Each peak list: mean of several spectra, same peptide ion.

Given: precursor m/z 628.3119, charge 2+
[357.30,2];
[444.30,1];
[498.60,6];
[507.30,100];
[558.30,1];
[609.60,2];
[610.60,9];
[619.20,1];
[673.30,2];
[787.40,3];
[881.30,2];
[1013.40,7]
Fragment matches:
357.30 y3
444.30 y4
507.30 y9^2
558.30 y5
673.30 y6
787.40 y7
881.30 b8-18
1013.40 y9
Shortlist:
1) ELPENDNSPLK (99%)
Modifications: none
Formula: C53H86N14O21
Matched intensity: 87%
Bond coverage: 6 of 10
Taxon: Schizosaccharomyces pombe
Residues whose order the peaks leave open: E1-L2, P3-E4, P9-K11

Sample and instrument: The specimen is from Schizosaccharomyces pombe. The fragments were produced by CID. MS2 resolution: low (0.5 m/z tolerance).